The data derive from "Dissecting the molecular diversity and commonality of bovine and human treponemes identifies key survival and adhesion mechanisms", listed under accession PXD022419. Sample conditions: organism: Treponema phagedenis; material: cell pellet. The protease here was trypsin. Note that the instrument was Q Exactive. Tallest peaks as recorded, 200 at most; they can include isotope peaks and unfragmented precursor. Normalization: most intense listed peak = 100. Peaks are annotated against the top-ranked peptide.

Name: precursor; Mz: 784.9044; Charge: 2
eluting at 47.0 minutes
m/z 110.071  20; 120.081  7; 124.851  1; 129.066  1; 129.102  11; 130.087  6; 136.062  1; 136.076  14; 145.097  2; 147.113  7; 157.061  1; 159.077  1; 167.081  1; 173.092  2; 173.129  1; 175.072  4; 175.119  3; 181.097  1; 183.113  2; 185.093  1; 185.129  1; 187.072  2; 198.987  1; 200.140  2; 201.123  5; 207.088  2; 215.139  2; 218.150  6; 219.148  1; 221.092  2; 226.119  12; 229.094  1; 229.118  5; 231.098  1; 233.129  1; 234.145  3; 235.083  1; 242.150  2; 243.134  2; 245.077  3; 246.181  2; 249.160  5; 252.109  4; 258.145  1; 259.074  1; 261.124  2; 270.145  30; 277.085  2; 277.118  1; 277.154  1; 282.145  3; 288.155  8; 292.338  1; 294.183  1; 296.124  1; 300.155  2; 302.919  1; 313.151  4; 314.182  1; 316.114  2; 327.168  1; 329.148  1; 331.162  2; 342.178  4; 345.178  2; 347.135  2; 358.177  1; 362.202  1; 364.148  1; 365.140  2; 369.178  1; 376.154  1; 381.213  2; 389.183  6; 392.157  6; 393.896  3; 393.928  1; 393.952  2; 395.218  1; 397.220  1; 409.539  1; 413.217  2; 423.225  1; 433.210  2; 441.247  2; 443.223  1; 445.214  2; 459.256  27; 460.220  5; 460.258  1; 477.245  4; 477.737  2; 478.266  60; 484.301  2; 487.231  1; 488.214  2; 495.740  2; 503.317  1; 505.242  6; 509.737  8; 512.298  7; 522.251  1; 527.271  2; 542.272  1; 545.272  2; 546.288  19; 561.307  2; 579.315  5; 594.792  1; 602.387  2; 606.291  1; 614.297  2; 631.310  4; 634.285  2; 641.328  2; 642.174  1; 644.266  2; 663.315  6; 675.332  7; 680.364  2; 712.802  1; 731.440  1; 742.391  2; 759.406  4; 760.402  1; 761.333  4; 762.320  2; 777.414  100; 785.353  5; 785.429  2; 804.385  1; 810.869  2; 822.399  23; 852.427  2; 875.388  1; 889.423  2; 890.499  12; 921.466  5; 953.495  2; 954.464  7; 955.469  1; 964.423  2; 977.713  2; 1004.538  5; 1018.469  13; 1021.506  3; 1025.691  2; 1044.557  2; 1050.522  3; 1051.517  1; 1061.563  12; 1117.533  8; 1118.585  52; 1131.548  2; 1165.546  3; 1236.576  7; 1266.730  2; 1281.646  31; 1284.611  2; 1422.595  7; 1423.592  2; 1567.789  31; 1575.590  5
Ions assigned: 147.113 (y1) | 218.150 (y2) | 381.213 (y3) | 478.266 (y4) | 579.315 (y5) | 680.364 (y6) | 777.414 (y7) | 890.499 (y8) | 1004.538 (y9) | 1061.563 (y10) | 1118.585 (y11) | 1281.646 (y12) | 641.328 (y12(2+)) | 175.072 (b2) | 288.155 (b3) | 129.102 (y1-H2O) | 130.087 (y1-NH3) | 200.140 (y2-H2O) | 201.123 (y2-NH3) | 460.258 (y4-H2O) | 561.307 (y5-H2O) | 759.406 (y7-H2O) | 157.061 (b2-H2O) | 270.145 (b3-H2O) | 433.210 (b4-H2O) | 221.092 (internal-YG) | 229.094 (internal-GGN) | 233.129 (internal-PY-CO) | 249.160 (internal-IY-CO) | 261.124 (internal-PY) | 277.154 (internal-IY) | 282.145 (internal-PTT-H2O) | 300.155 (internal-PTT) | 342.178 (internal-GGNL) | 392.157 (internal-YGGN) | 631.310 (internal-PTTPYA) | 136.076 (imm. Y)
Best hit: SSIYGGNLPTTPYAK (0.99)
PTMs: none; Elemental formula: C71H109N17O23; Error: +3.8 ppm; Peptide ends: one end was not made by the enzyme; Order not fixed by the main ion series: none